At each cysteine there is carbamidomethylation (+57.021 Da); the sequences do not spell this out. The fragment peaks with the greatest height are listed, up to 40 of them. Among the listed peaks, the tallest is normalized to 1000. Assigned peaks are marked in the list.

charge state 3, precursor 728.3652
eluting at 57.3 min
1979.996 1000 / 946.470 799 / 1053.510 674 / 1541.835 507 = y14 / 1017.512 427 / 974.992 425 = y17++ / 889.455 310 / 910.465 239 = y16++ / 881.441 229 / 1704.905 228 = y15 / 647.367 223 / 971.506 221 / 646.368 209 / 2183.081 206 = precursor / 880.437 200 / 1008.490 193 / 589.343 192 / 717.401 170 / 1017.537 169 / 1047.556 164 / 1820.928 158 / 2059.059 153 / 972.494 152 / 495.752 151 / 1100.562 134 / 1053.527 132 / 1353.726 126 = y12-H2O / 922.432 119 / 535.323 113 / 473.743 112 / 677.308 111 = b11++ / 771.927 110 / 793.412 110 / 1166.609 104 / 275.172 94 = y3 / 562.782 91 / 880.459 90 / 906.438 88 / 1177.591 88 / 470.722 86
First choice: SFEDYGIQYLHLVDLDGAK
Confidence in the match: 0.90
Modified residues: none; Calculated mass: 2182.0582 Da; Error: +7.1 ppm; Matched intensity: 21%; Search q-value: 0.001; Source protein: 1-(5-phosphoribosyl)-5-[(5-phosphoribosylamino)methylideneamino] imidazole-4-carboxamide isomerase (hisA, A0A3M7TFL9); Protein positions: 38-56; Species: Chryseobacterium nematophagum; Precursor neutral mass: 2182.074 Da; Order not shown by the fragments: S1-F2, G6-H11, L12-D16, G17-K19

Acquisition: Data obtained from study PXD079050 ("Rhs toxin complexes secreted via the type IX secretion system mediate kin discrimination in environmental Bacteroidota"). The sample analysed here came from Chryseobacterium nematophagum. The proteins had been digested by trypsin. Spectra were acquired on timsTOF HT.